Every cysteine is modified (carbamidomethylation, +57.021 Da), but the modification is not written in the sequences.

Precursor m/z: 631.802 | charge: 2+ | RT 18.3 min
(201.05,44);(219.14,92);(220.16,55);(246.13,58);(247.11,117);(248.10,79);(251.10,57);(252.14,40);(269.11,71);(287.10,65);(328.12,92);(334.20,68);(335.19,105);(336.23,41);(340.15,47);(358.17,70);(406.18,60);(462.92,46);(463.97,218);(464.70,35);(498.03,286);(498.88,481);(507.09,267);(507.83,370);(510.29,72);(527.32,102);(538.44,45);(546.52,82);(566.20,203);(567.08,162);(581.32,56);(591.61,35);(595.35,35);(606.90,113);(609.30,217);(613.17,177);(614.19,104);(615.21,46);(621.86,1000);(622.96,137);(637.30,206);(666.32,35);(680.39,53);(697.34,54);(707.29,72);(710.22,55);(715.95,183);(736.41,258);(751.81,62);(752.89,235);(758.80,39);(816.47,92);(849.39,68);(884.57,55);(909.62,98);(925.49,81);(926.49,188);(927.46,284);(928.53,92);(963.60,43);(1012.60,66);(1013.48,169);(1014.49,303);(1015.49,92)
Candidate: VAENLVACACR
Confidence: 99%
Modified residues: only the fixed ones; Elemental formula: C50H87N17O17S2; Calculated monoisotopic mass: 1261.5907 Da; Share of listed intensity explained: 18%; Bond coverage: 7 of 10; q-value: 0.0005; Protein match: Protein phosphatase (Tb04.26G5.600, Q585I2); Residues: 209-219; Protein's organism: Trypanosoma brucei; Observed mass: 1261.589 Da; Order taken from the database: V1-E3, C10-R11
Annotation: 335.19 y2, 406.18 y3, 510.29 b5-NH3, 527.32 b5, 566.20 y4, 609.30 b6-NH3, 637.30 y5, 680.39 b7-NH3, 697.34 b7, 736.41 y6, 849.39 y7, 928.53 b9, 963.60 y8

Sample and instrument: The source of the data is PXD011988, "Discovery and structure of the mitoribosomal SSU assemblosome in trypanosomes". Sampled organism(s): Trypanosoma brucei brucei TREU927. Reduction (TCEP), alkylation (iodoacetamide), Lys-C and trypsin digestion, Sep-Pak tC18 cleanup; LC-MS/MS on LTQ Orbitrap Elite, 120,000 resolution MS1, ion trap fragmentation. Sample details: strain: TREU927; material: affinity-purified mitoribosomal small subunit assembly intermediate. Enzymatic digestion was performed using trypsin. MS used: LTQ Orbitrap Elite. Fragment m/z values are accurate only to about 0.5.